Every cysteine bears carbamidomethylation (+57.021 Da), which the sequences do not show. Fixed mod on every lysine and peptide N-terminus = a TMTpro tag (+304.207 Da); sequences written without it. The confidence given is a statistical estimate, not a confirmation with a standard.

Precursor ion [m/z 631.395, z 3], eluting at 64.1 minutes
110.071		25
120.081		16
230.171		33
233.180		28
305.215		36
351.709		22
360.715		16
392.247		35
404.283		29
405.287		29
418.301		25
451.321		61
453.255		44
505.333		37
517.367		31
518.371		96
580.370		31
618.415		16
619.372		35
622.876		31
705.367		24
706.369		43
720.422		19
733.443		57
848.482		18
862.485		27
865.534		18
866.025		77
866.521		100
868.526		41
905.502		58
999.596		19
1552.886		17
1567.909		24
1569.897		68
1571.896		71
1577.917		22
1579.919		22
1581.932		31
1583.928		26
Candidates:
  SILDEFKK 0.99
Modified residues: only the fixed ones | Calculated mass: 1891.1600 Da | Backbone bonds with an ion: 6 of 7 | Species: Homo sapiens | Observed mass: 1891.163 Da
Matched peaks:
120.081  F immonium
305.215  tag ion
392.247  b1
451.321  y1
505.333  b2
580.370  y4++
618.415  b3
733.443  b4
862.485  b5

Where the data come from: Sample organism: Homo sapiens. Sample conditions: material: cells. The digesting enzyme was trypsin. Fragmentation by HCD.